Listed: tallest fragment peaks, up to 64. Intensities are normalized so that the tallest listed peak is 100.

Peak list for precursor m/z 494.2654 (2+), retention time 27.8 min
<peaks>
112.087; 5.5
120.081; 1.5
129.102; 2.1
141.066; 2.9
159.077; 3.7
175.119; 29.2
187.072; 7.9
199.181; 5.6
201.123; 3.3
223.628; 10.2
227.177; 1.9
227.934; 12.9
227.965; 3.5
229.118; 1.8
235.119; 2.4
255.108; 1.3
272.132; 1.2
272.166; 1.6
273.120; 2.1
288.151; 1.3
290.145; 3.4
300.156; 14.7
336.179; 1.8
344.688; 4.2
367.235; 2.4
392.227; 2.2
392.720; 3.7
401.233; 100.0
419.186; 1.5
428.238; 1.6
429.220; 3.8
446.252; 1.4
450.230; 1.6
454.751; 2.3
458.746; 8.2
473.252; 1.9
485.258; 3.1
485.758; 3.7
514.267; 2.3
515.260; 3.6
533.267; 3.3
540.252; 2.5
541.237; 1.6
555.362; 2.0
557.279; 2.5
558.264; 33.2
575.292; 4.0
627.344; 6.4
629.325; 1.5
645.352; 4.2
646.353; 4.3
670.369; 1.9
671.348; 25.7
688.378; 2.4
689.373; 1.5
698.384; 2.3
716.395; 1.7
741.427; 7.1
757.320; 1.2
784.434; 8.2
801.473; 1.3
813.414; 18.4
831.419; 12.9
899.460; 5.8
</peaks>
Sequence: ADLIERDR
P(correct): 99%
Mods: none
Formula: C40H70N14O15
Share of listed intensity explained: 76%
Bonds covered: 7 of 7
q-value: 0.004
Precursor neutral mass: 986.516 Da
Specificity: one end was not made by the enzyme
Stretches of unproven order: none
Ion assignments: {"immonium R-NH3": 112.087, "a2": 159.077, "y1": 175.119, "b2": 187.072, "int LI-CO": 199.181, "int DL-CO": 201.123, "int LI": 227.177, "int DL": 229.118, "y2-H2O": 272.132, "a3": 272.166, "y2-NH3": 273.120, "y4++": 288.151, "y2": 290.145, "b3": 300.156, "y5-NH3++": 336.179, "y5++": 344.688, "y6-H2O++": 392.227, "y6-NH3++": 392.720, "y6++": 401.233, "y3-H2O": 428.238, "y3-NH3": 429.220, "y3": 446.252, "y7-NH3++": 450.230, "y7++": 458.746, "p-H2O++": 485.258, "p-NH3++": 485.758, "int IERD": 514.267, "y4-H2O": 557.279, "y4-NH3": 558.264, "y4": 575.292, "y5-H2O": 670.369, "y5-NH3": 671.348, "y5": 688.378, "b6": 698.384, "y6-NH3": 784.434, "b7": 813.414, "y7-NH3": 899.460}

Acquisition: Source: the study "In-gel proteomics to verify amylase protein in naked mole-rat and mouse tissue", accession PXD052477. Species in the dataset: Mus musculus and Heterocephalus glaber. Recorded for this sample: extract: in-gel tryptic digest. Digestion of the proteins employed trypsin. Data were collected with HCD fragmentation on Orbitrap Exploris 480.